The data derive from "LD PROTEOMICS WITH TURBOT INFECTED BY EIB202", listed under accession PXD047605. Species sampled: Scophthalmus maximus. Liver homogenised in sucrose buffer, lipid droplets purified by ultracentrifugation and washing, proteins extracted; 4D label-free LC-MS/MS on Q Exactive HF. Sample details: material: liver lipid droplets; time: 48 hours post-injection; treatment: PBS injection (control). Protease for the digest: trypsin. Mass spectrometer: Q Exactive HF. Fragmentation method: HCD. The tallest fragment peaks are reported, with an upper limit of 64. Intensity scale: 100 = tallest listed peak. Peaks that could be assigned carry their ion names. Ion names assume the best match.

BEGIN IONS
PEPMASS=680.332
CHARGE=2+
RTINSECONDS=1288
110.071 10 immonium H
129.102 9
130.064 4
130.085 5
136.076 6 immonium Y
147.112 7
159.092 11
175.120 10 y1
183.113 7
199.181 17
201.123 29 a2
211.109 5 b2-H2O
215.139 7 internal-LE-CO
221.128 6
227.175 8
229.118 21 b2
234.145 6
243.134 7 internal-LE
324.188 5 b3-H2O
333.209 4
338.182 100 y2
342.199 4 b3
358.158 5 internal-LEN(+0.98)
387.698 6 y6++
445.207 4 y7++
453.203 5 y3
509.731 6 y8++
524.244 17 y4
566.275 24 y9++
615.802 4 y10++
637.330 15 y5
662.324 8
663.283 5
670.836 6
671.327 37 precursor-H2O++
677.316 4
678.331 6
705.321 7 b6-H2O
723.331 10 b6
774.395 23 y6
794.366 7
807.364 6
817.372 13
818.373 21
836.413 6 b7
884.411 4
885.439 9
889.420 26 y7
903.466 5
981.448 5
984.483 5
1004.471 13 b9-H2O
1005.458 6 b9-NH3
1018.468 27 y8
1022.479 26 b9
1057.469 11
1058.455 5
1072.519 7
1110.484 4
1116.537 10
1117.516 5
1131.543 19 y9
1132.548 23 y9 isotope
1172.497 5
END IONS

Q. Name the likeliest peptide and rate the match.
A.
* EVLEN(+0.98)HIADYR, 99%

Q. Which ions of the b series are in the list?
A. b2, b3, b6, b7 and b9.

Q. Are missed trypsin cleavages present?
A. None present.

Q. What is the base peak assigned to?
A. At m/z 338.182 the ion is y2, which denotes the last 2 residues (YR), charge 1+.